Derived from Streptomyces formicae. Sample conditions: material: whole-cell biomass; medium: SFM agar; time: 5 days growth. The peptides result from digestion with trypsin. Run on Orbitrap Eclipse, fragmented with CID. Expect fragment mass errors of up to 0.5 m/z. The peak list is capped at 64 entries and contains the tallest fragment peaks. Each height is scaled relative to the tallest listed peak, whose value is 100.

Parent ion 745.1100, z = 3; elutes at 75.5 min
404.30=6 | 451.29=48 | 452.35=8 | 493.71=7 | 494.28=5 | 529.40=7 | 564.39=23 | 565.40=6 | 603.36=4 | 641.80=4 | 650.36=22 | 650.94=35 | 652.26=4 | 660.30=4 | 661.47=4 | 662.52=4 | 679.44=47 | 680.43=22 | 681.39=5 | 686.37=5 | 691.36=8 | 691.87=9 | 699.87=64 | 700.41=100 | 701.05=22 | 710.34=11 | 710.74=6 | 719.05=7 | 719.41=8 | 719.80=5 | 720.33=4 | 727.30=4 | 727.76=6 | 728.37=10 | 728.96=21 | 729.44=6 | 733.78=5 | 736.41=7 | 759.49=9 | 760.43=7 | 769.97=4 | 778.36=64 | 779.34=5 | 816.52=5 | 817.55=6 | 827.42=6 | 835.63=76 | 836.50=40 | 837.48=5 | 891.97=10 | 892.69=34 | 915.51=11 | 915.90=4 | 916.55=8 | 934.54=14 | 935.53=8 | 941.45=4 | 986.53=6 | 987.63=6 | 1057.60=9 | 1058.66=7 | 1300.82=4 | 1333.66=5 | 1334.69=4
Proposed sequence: [TMTpro]-VAQGVGVAANQVGVDLK[TMTpro], 0.99
Molecular formula: C86[13C]14H171N23[15N]4O29 | Theoretical neutral mass: 2232.3087 Da | Precursor error: -0.2 ppm | Matched intensity: 55% | Cleavages seen: 13 of 16 | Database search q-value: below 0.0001 | Source protein: Peptide deformylase (def, A0A291QFZ6) | Residues: 79-95 | Measured neutral mass: 2232.308 Da | Stretches of unproven order: A2-Q3, V7-A8, N10-Q11
Marked peaks: 404.30 is b1, 451.29 is y1, 452.35 is y1 M+1, 529.40 is b9++, 564.39 is y2, 565.40 is y2 M+1, 603.36 is b3, 650.36 is b11++, 660.30 is b4, 661.47 is y3-H2O, 679.44 is y3, 680.43 is y3 M+1, 691.36 is b12-H2O++ or b12-NH3++, 699.87 is b12++, 719.41 is b13-H2O++, 728.37 is b13++, 759.49 is b5, 778.36 is y4 or b14++, 816.52 is b6, 817.55 is y5-H2O, 835.63 is b15++ or y5, 891.97 is b16++, 915.51 is b7 or y16++, 934.54 is y6, 935.53 is y6 M+1, 986.53 is b8, 1057.60 is b9, 1058.66 is b9 M+1